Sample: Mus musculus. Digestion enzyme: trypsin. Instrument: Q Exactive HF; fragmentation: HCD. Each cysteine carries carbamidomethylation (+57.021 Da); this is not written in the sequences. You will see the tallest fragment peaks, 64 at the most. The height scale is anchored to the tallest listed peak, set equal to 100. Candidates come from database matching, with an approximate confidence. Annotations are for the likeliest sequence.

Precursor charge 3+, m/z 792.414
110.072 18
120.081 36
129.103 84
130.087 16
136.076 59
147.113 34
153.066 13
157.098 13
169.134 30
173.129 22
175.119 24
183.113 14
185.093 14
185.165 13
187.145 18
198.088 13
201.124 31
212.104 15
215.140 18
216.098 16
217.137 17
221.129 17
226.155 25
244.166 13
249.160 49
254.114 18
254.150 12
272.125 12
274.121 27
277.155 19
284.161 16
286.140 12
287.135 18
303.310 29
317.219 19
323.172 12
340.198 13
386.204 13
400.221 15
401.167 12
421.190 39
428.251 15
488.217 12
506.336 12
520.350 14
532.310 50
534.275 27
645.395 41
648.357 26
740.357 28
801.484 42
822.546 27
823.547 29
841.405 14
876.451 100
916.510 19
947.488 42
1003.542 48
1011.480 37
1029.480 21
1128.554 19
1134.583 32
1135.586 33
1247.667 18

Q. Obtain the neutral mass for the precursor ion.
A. Mass (neutral) 2374.220 Da, computed as (m/z − 1.00728) × 3.

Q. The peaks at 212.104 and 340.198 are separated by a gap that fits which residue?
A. Observed 128.094, residue mass 128.095, matched to lysine (K).

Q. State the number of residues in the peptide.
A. 23 amino acid residues.

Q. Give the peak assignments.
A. 147.113 [y1], 317.219 [y3], 532.310 [y5], 645.395 [y6], 801.484 [y8], 916.510 [y9], 1003.542 [y10], 1134.583 [y11], 1247.667 [y12], 212.104 [b2], 340.198 [b3], 740.357 [b7], 841.405 [b8], 1029.480 [b10], 1128.554 [b11], 129.103 [y1-H2O], 130.087 [y1-NH3], 428.251 [y4-NH3], 323.172 [b3-NH3], 1011.480 [b10-H2O], 254.114 [PSS-H2O internal], 272.125 [PSS internal], 287.135 [SQA internal], 386.204 [SQAV internal], 400.221 [KPSS internal], 401.167 [PSSE internal], 1135.586 [y11 isotope]

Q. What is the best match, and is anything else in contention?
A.
  NPKPSSETSTVLMSDGVLSQAVK | 99%

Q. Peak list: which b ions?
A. b2, b3, b7, b8, b10 and b11.

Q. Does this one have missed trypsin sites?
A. None were missed.

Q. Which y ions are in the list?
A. y1, y3, y5, y6, y8, y9, y10, y11 and y12.

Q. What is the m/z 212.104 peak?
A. Peak at m/z 212.104, assigned b2: the first 2 residues (NP), charge 1+.